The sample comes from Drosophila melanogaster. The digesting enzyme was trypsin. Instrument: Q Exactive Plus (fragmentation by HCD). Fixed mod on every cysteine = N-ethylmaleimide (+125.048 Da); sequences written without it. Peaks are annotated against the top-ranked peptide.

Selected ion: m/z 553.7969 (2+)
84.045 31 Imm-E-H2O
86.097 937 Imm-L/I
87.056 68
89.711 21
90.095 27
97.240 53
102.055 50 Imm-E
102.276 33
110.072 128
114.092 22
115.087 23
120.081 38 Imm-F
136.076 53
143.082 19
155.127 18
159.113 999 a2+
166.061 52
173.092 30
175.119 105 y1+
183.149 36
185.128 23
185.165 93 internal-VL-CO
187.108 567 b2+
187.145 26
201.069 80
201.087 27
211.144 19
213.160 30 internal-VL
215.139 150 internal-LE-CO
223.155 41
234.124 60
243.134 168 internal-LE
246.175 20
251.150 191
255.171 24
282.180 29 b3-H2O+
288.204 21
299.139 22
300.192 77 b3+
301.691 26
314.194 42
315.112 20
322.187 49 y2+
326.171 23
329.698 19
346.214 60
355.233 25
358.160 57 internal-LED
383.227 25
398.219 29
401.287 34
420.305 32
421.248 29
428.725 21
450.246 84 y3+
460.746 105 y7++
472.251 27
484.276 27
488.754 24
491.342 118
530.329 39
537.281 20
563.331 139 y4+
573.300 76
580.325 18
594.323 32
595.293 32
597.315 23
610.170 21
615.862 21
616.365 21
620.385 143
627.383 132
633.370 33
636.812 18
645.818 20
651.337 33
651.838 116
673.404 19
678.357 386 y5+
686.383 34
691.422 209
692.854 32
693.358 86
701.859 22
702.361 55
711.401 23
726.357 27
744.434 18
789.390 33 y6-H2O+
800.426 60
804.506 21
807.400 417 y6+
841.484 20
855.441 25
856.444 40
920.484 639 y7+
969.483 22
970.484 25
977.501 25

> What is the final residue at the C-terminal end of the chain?
Arginine, written R.

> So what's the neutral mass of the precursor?
1105.579 Da, i.e. (m/z − 1.00728) × 2.

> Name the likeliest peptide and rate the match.
SVLEDLQFR (confidence 99%)

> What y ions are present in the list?
y1, y2, y3, y4, y5, y6 and y7.

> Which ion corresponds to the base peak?
The annotation at m/z 159.113 is a2+, which stands for the first 2 residues (SV), charge 1+, minus CO.

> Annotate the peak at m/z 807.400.
m/z 807.400 = y6+; the last 6 residues (EDLQFR), charge 1+.